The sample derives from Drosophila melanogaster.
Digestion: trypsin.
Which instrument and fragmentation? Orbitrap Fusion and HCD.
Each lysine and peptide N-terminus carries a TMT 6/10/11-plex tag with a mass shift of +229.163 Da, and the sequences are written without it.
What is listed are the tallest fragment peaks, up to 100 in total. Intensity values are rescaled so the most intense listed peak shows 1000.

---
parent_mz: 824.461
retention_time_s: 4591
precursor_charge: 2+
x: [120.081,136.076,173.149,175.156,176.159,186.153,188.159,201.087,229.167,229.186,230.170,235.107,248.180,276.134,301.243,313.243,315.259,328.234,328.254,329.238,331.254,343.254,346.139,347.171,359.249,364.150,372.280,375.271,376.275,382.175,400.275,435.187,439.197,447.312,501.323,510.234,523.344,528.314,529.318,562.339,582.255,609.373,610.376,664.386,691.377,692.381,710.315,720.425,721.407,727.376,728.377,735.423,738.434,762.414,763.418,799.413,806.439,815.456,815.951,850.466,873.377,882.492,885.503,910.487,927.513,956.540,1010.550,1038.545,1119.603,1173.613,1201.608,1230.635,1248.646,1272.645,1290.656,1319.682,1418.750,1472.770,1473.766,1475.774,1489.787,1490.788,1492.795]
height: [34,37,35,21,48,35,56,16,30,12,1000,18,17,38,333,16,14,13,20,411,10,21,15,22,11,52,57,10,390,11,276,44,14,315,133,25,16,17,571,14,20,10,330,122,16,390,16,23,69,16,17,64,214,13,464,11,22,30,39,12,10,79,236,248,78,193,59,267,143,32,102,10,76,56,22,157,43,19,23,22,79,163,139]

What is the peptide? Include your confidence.
1. VAEYAFQYAK | 99%

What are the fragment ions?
[(230.170, "cleaved tag"), (529.318, "b3"), (763.418, "b5"), (329.238, "b1"), (376.275, "y1"), (692.381, "b4"), (301.243, "a1"), (610.376, "y3"), (447.312, "y2"), (400.275, "b2"), (1038.545, "b7"), (910.487, "b6"), (885.503, "y5"), (738.434, "y4"), (956.540, "y6"), (1319.682, "y9"), (1119.603, "y7"), (501.323, "a3"), (664.386, "a4"), (1201.608, "b8"), (882.492, "a6"), (1248.646, "y8"), (721.407, "y4-17"), (735.423, "a5"), (1010.550, "a7"), (372.280, "a2"), (1272.645, "b9"), (364.150, "int AEY"), (435.187, "int AEYA"), (815.951, "parent-17^2+"), (276.134, "int FQ"), (136.076, "Imm-Y"), (120.081, "Imm-F"), (1173.613, "a8"), (815.456, "parent-18^2+"), (510.234, "int YAFQ"), (720.425, "y4-18"), (347.171, "int AFQ"), (235.107, "int YA"), (201.087, "int AE"), (346.139, "int AEY-18"), (439.197, "int FQY"), (382.175, "int YAF"), (359.249, "y1-17"), (1230.635, "y8-18")]

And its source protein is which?
Probable isocitrate dehydrogenase [NAD] subunit alpha, mitochondrial (Idh3a, Q9VWH4), residues 195 to 204.

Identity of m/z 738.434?
At m/z 738.434: y4, corresponding to the last 4 residues (QYAK), charge 1+.

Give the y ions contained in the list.
y1, y2, y3, y4, y5, y6, y7, y8 and y9.